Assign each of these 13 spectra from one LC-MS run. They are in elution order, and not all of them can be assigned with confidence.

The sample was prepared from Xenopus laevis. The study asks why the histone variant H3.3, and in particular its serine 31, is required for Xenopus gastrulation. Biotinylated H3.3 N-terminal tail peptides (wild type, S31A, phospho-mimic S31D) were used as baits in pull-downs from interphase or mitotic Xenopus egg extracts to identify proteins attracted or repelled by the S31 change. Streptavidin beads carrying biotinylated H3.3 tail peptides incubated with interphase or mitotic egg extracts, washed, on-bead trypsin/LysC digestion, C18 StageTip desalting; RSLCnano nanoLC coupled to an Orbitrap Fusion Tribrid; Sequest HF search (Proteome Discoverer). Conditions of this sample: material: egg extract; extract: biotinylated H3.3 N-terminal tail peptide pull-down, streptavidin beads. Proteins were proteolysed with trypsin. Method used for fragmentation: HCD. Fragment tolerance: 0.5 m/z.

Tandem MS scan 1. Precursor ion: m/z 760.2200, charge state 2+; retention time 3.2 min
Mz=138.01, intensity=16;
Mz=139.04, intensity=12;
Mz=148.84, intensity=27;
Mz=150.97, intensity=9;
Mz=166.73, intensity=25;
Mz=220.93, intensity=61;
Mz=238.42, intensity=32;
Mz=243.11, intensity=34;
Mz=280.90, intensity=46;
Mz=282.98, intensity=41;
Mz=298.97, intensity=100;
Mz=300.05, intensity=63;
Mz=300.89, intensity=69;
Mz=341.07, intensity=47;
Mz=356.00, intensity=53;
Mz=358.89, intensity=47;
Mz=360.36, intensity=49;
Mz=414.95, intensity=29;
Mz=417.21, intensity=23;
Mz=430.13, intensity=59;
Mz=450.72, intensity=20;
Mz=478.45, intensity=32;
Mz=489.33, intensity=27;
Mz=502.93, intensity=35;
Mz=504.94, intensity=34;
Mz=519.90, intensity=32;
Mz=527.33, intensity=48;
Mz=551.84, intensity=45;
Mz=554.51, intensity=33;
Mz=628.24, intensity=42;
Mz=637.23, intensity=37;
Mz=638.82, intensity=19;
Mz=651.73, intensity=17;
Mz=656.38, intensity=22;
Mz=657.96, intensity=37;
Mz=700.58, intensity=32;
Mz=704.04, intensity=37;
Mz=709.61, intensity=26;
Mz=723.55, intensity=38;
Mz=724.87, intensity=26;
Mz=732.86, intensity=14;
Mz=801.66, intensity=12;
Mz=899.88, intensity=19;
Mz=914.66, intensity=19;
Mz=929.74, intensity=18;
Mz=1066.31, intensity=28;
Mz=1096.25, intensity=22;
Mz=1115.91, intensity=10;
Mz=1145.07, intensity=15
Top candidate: no reliable match

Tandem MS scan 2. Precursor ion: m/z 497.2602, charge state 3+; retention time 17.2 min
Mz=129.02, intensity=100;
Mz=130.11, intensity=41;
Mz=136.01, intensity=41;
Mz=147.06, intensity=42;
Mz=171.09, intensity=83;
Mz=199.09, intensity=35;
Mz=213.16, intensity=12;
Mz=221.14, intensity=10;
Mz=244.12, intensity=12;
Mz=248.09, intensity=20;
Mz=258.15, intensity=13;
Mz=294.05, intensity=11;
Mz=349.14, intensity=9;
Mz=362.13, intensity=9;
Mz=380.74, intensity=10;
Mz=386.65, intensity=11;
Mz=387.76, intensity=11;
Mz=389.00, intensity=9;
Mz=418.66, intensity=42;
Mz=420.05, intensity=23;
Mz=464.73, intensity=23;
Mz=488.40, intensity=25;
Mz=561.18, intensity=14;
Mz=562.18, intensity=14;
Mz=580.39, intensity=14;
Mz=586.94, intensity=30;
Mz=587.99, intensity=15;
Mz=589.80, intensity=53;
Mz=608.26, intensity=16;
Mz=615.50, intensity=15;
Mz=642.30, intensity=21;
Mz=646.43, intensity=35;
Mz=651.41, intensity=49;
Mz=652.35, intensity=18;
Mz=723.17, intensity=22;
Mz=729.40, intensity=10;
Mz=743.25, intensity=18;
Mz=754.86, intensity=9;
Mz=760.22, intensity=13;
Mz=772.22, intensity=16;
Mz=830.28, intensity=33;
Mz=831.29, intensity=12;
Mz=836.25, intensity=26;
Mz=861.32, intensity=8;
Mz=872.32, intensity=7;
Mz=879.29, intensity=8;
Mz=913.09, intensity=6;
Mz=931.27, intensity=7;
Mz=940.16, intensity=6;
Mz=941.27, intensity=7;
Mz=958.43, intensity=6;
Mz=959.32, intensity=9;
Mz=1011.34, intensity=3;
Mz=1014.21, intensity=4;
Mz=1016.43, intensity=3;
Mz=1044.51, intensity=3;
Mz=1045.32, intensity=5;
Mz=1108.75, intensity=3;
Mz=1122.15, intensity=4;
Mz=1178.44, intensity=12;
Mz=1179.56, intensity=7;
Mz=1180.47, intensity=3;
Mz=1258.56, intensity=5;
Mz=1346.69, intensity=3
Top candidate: VVIGYQSHADTATK
Match confidence: very high
Peak labels:
* 147.06 = y1
* 248.09 = y2
* 420.05 = y4
* 743.25 = y7
* 830.28 = y8
* 958.43 = y9
* 561.18 = y10^2
* 1178.44 = y11
* 589.80 = y11^2
* 646.43 = y12^2
* 199.09 = b2
* 129.02 = y1-H2O
* 941.27 = y9-NH3
* 294.05 = b3-H2O
* 642.30 = b6-H2O
* 171.09 = a2
* 136.01 = Y immonium
* 831.29 = y8+i
* 1179.56 = y11+i

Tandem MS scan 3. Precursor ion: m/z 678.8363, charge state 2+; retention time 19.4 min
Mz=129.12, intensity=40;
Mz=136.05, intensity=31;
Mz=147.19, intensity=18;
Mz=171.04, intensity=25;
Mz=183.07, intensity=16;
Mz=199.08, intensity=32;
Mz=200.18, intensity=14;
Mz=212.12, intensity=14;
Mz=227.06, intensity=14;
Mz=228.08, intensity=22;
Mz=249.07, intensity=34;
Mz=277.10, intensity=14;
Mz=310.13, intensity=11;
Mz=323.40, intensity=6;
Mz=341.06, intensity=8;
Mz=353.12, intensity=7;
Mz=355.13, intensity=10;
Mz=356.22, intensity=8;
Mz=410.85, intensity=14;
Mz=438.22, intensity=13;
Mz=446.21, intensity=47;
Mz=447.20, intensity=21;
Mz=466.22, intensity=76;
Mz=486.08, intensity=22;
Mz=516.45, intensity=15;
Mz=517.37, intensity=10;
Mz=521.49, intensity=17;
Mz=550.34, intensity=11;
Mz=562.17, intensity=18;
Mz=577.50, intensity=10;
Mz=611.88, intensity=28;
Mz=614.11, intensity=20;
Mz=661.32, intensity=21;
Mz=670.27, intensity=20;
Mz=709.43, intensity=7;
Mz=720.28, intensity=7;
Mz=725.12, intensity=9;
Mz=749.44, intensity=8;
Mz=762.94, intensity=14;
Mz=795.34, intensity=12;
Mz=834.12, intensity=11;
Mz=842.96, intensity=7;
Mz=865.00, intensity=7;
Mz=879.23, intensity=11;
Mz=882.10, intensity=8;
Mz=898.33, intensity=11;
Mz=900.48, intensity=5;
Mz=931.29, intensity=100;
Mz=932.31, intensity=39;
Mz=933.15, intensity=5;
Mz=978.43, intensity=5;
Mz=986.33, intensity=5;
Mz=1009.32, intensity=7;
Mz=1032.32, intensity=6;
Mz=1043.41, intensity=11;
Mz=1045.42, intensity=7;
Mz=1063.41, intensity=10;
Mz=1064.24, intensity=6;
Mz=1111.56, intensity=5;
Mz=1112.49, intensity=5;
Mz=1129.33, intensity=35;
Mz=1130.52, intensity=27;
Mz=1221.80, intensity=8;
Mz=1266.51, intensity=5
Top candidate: LNPTPGSEDPTTK
Match confidence: high
Peak labels:
* 147.19 = y1
* 446.21 = y4
* 834.12 = y8
* 931.29 = y9
* 466.22 = y9^2
* 1032.32 = y10
* 1129.33 = y11
* 228.08 = b2
* 129.12 = y1-H2O
* 1111.56 = y11-H2O
* 562.17 = b6-H2O
* 932.31 = y9+i
* 1130.52 = y11+i

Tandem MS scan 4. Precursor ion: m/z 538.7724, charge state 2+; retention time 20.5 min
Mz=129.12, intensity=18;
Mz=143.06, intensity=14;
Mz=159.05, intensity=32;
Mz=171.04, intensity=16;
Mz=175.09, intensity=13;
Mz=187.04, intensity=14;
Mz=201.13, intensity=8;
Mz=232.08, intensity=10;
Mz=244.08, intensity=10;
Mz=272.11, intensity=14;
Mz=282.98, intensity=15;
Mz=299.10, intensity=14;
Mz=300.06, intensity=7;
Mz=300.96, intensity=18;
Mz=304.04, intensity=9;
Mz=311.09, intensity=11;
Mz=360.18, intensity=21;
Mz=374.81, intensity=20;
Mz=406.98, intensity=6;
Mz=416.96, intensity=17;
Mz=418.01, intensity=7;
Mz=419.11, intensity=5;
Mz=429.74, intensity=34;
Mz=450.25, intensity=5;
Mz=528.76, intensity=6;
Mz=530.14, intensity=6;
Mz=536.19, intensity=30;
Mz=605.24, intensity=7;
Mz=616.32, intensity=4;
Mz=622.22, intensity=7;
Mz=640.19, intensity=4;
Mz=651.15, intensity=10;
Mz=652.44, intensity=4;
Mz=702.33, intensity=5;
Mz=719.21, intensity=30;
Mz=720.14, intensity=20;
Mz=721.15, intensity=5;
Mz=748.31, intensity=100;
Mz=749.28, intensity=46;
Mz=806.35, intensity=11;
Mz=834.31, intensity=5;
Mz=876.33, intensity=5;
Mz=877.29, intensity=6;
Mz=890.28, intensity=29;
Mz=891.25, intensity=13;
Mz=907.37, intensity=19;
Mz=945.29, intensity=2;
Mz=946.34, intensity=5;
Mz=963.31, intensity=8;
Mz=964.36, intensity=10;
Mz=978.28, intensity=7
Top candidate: LSQPDTYPR
Match confidence: very high
Peak labels:
* 175.09 = y1
* 272.11 = y2
* 536.19 = y4
* 651.15 = y5
* 748.31 = y6
* 374.81 = y6^2
* 876.33 = y7
* 963.31 = y8
* 201.13 = b2
* 429.74 = y7-H2O^2
* 946.34 = y8-NH3
* 311.09 = b3-H2O
* 749.28 = y6+i

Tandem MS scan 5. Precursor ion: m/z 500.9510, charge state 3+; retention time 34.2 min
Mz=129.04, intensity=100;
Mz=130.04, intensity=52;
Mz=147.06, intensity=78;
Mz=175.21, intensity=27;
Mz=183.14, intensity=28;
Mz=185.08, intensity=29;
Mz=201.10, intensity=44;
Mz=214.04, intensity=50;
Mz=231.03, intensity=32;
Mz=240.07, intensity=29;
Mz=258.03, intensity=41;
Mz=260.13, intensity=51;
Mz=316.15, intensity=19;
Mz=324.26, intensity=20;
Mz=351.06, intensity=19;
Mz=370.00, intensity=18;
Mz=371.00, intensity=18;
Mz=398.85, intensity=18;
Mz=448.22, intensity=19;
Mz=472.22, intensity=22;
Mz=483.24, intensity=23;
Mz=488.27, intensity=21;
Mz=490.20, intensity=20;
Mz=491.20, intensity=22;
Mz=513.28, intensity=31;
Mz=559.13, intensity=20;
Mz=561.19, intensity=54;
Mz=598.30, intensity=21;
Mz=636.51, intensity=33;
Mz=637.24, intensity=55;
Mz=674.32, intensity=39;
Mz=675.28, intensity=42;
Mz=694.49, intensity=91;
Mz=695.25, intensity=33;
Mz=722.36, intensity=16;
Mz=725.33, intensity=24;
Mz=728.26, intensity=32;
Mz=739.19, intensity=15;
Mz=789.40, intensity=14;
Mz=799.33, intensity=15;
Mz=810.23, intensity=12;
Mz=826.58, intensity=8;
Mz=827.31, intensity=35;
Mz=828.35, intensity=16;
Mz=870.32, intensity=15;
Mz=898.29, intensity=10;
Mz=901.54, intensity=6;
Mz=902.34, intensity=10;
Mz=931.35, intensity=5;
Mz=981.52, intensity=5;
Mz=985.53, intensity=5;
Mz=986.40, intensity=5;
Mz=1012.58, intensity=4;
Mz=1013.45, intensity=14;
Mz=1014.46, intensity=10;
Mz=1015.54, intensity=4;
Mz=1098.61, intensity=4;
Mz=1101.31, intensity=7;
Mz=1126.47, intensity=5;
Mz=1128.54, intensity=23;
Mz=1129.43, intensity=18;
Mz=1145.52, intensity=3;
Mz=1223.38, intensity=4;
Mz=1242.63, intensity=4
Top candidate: LDSQRGAVIATELK
Match confidence: very high
Peak labels:
* 147.06 = y1
* 260.13 = y2
* 490.20 = y4
* 561.19 = y5
* 674.32 = y6
* 901.54 = y9
* 637.24 = y12^2
* 694.49 = y13^2
* 316.15 = b3
* 728.26 = b7
* 827.31 = b8
* 129.04 = y1-H2O
* 472.22 = y4-H2O
* 201.10 = a2
* 828.35 = b8+i

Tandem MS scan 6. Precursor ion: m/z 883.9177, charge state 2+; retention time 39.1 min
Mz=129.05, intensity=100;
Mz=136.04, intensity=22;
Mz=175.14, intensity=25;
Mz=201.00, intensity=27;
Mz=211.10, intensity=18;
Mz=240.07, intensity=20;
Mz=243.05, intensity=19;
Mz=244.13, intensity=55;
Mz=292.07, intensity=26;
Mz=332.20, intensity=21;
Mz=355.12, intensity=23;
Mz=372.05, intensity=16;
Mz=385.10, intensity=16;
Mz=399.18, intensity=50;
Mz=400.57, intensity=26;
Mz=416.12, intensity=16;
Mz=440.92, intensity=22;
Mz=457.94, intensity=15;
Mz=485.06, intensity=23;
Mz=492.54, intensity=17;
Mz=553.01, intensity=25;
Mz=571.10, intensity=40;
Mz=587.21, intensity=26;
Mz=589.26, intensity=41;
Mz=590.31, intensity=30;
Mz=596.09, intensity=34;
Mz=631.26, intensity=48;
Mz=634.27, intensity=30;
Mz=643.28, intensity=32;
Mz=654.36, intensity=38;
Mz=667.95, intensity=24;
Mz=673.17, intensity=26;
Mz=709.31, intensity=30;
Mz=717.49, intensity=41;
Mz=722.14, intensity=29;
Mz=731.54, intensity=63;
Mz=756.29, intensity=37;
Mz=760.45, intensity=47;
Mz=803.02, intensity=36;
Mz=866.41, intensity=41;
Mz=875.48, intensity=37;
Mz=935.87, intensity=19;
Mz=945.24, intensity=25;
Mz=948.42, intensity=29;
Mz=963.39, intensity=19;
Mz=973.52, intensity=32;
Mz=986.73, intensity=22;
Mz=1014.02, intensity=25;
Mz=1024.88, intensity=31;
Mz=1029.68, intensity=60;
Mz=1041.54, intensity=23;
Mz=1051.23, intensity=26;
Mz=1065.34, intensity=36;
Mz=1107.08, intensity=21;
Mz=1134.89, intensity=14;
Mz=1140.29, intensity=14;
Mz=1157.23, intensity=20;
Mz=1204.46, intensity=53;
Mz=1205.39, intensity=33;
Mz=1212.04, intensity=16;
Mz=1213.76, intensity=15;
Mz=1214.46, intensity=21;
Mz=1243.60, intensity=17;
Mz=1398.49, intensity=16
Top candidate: AEMKELNEMQKEVST
Match confidence: moderate
Peak labels:
* 1065.34 = y9
* 654.36 = y11^2
* 201.00 = b2
* 332.20 = b3
* 589.26 = b5
* 945.24 = b8
* 1204.46 = b10
* 731.54 = b12^2
* 571.10 = b5-H2O
* 1205.39 = b10+i

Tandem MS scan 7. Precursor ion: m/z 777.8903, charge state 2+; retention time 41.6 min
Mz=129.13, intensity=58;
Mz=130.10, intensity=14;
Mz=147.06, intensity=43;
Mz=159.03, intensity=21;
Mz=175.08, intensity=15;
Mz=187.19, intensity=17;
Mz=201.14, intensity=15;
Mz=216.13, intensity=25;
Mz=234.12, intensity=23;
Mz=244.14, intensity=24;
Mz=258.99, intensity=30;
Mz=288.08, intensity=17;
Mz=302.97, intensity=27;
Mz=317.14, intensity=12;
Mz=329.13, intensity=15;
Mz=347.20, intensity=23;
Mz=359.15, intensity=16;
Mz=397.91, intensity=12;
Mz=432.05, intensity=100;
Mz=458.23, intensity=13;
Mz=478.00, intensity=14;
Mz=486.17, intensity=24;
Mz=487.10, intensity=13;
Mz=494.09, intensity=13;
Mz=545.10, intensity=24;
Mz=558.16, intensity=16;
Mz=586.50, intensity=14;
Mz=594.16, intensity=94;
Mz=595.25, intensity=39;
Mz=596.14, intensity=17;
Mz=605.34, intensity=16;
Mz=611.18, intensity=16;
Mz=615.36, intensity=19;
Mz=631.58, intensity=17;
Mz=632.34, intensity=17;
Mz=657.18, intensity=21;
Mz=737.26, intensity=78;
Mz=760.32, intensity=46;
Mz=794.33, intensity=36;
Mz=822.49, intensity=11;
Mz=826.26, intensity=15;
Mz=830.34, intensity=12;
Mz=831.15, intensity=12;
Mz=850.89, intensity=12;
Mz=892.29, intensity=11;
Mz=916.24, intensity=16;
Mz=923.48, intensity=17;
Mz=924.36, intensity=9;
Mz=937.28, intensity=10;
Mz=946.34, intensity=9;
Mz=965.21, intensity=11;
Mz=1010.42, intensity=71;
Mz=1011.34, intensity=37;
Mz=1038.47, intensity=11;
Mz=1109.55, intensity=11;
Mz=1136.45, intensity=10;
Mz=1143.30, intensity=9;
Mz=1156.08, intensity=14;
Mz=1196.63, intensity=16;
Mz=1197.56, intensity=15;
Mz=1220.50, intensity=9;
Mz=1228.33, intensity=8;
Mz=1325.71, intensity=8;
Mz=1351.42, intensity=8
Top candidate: SAAESVSESLPPAGPR
Match confidence: very high
Peak labels:
* 175.08 = y1
* 329.13 = y3
* 594.16 = y6
* 794.33 = y8
* 397.91 = y8^2
* 923.48 = y9
* 1010.42 = y10
* 1109.55 = y11
* 1196.63 = y12
* 1325.71 = y13
* 159.03 = b2
* 359.15 = b4
* 545.10 = b6
* 632.34 = b7
* 830.34 = b9-H2O
* 595.25 = y6+i
* 924.36 = y9+i
* 1011.34 = y10+i
* 1197.56 = y12+i

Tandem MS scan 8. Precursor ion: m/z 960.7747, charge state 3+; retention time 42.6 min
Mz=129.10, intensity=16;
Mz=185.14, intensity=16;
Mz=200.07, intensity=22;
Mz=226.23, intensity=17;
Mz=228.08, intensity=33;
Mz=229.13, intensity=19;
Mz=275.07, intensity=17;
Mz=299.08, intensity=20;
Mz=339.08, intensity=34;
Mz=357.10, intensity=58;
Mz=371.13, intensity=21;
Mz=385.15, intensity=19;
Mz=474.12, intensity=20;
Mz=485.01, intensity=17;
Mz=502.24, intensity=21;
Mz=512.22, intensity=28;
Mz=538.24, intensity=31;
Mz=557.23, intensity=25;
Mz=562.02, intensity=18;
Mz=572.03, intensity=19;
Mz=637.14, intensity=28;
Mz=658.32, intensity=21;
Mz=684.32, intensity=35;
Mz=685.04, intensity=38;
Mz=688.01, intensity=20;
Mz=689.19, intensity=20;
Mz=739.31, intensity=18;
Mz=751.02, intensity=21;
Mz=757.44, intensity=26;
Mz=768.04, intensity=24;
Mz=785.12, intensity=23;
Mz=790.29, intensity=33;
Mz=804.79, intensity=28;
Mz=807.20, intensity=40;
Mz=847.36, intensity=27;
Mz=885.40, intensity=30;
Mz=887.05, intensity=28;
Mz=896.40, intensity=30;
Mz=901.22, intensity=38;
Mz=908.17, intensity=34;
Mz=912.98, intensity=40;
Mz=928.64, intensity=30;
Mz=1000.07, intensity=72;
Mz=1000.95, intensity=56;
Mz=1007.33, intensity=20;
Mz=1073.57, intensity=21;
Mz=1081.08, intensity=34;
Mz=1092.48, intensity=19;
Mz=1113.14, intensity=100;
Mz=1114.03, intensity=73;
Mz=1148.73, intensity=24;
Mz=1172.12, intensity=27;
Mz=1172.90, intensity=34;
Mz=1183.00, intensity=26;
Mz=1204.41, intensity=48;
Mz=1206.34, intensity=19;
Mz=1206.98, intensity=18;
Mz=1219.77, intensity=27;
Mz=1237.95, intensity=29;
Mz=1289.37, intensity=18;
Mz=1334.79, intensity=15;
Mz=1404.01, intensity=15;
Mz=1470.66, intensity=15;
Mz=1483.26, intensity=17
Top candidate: none found

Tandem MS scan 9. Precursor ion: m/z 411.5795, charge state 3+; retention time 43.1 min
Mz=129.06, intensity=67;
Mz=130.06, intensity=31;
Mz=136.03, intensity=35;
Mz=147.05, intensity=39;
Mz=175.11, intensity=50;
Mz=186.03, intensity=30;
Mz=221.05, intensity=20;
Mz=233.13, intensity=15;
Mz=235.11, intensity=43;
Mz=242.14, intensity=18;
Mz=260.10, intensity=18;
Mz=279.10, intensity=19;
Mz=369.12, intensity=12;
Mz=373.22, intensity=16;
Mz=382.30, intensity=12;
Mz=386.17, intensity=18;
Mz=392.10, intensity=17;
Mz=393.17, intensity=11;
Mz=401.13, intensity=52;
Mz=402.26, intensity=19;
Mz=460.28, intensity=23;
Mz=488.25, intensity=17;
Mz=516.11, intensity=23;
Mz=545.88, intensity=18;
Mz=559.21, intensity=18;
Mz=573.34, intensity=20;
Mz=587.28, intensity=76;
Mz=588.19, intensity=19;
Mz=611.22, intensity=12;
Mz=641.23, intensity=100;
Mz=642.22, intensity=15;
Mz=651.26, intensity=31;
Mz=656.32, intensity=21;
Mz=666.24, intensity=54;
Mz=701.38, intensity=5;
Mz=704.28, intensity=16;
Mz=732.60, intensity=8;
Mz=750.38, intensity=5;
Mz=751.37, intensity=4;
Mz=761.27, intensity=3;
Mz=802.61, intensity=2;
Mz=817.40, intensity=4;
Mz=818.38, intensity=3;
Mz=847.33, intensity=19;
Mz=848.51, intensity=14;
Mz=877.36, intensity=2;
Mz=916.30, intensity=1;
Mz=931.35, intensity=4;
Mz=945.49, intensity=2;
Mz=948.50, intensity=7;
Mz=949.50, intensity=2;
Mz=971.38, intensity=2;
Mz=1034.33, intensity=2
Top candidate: VGKTPVYDLLK
Match confidence: very high
Peak labels:
* 147.05 = y1
* 260.10 = y2
* 373.22 = y3
* 488.25 = y4
* 651.26 = y5
* 750.38 = y6
* 847.33 = y7
* 948.50 = y8
* 386.17 = b4
* 931.35 = y8-NH3
* 369.12 = b4-NH3
* 233.13 = b5-H2O^2
* 129.06 = a2 or y1-H2O
* 242.14 = b5^2 or y2-H2O
* 136.03 = Y immonium
* 949.50 = y8+i

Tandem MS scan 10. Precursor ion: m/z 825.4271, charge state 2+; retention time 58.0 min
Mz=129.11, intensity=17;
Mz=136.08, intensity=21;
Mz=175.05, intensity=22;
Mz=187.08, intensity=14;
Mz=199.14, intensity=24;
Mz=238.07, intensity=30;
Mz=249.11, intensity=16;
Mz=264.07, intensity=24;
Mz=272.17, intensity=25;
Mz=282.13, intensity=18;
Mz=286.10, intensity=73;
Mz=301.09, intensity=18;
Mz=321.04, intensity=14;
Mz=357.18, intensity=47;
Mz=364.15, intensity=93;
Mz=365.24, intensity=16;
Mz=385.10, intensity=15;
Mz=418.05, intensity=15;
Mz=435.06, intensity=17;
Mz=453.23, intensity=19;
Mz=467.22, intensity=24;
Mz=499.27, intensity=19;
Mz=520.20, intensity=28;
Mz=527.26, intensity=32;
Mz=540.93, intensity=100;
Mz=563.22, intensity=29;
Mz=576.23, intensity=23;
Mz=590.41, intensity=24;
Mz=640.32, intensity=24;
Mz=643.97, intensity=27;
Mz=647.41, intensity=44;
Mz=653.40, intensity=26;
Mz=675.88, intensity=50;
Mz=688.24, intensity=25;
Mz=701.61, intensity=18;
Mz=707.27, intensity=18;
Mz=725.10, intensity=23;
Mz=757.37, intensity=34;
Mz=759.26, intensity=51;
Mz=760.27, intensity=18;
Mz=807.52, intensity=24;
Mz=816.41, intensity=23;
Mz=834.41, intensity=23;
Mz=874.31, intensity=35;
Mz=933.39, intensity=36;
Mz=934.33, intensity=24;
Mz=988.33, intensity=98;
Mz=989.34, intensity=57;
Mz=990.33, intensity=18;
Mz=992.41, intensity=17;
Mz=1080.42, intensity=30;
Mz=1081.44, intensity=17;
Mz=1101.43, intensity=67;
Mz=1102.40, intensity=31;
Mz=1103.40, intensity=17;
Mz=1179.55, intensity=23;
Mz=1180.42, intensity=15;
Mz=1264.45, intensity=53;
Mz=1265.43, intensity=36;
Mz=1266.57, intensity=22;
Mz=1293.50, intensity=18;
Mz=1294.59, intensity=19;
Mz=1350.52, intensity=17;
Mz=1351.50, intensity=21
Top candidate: DSPGIPPSAGAHQLFR
Match confidence: very low
Other candidates: SSSSAGAEVVLYNLPR (very low)
Peak labels, taking the likeliest candidate:
* 435.06 = y3
* 563.22 = y4
* 1293.50 = y12
* 647.41 = y12^2
* 1350.52 = y13
* 675.88 = y13^2
* 357.18 = b4
* 282.13 = b3-H2O
* 272.17 = a3
* 175.05 = y1 or a2
* 816.41 = parent-H2O^2

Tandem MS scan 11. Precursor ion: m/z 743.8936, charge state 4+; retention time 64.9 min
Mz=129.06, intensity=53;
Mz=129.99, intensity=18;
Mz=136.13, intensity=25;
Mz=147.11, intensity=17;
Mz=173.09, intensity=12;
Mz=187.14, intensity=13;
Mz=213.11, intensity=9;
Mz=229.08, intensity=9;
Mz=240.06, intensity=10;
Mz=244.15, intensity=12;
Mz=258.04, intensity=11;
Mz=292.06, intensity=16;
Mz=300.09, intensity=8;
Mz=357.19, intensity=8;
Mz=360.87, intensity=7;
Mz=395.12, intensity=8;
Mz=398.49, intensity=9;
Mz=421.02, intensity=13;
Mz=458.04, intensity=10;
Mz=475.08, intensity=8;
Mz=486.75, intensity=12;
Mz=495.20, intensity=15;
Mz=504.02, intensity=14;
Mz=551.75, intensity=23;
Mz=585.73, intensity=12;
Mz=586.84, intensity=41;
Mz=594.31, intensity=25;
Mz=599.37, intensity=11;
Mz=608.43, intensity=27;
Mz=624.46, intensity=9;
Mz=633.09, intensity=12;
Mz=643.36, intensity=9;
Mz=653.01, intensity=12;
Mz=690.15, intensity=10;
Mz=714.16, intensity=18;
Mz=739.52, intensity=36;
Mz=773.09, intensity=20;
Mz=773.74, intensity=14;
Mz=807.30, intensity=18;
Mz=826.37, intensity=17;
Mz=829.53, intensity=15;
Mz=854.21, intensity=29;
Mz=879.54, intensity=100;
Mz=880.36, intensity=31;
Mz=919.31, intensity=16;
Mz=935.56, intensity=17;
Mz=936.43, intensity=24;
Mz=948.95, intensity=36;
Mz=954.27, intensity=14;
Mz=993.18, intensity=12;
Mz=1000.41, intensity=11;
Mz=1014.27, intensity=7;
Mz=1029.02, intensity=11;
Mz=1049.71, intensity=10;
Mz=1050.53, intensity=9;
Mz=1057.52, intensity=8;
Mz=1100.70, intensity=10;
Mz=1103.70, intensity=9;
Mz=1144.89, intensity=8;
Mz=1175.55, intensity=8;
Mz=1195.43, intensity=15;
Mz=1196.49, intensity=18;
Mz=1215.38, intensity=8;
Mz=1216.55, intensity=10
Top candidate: unknown

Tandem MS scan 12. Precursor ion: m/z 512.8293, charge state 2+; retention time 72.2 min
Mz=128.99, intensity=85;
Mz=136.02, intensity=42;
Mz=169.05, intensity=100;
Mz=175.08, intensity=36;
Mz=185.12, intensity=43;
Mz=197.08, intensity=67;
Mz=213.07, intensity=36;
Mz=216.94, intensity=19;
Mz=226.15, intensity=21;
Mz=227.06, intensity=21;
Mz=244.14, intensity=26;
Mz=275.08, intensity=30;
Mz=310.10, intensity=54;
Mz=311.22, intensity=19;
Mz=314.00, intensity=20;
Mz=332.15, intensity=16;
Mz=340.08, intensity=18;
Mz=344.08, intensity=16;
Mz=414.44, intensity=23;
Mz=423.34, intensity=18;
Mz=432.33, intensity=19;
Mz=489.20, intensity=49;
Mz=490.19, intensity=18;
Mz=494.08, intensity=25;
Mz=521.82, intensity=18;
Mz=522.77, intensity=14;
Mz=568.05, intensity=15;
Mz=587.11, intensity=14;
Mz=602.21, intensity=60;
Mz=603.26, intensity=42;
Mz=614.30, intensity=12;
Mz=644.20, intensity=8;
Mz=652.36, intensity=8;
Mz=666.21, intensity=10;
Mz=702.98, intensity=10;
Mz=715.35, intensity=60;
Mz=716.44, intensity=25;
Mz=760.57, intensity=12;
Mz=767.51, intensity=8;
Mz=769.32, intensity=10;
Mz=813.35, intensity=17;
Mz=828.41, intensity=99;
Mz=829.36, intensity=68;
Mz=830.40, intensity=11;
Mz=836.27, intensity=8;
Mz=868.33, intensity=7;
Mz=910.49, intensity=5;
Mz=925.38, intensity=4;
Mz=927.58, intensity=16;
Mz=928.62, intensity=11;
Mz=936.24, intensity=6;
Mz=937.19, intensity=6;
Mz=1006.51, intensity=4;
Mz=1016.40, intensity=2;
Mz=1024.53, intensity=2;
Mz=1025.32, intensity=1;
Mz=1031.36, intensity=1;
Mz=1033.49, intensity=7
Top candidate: VPLLQVISR
Match confidence: very low
Other candidates: VPLIQVISR (very low)
Peak labels, taking the likeliest candidate:
* 175.08 = y1
* 602.21 = y5
* 715.35 = y6
* 828.41 = y7
* 925.38 = y8
* 197.08 = b2
* 310.10 = b3
* 423.34 = b4
* 244.14 = y2-H2O
* 169.05 = a2
* 716.44 = y6+i
* 829.36 = y7+i

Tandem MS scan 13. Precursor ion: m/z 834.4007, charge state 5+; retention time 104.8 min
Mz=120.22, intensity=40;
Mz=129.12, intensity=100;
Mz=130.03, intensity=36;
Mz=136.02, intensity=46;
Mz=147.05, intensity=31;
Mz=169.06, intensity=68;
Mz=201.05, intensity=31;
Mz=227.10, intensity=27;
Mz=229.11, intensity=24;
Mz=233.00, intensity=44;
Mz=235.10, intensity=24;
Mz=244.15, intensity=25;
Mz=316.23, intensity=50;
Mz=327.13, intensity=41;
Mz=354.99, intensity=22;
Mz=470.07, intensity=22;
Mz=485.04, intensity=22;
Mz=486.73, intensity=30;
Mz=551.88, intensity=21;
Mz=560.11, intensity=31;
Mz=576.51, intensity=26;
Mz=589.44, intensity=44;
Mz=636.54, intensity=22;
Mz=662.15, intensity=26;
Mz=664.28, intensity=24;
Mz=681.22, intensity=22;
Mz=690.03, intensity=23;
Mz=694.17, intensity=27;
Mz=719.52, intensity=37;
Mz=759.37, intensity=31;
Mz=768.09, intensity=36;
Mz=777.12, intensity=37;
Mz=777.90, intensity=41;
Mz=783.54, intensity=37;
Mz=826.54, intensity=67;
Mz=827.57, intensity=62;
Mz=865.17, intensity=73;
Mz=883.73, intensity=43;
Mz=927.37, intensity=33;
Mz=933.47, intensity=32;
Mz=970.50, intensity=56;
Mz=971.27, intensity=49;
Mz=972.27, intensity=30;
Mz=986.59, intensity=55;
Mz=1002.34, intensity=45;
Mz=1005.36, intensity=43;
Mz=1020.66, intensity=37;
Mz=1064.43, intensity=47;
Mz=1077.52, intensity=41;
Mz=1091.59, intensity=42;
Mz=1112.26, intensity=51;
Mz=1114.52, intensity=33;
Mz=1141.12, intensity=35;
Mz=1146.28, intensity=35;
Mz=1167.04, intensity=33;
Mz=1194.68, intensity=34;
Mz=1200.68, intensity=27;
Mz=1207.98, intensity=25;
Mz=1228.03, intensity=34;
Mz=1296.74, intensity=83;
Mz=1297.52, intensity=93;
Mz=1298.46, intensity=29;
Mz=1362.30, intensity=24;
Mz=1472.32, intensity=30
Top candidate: SAPAFPYGSVSFPHMPGSAGPWSSLVDASKPWDYYPRR
Match confidence: high
Peak labels:
* 970.50 = y16^2
* 1112.26 = y18^2
* 1296.74 = y23^2
* 1362.30 = y24^2
* 986.59 = y26^3
* 327.13 = b4
* 1064.43 = b11
* 120.22 = F immonium
* 136.02 = Y immonium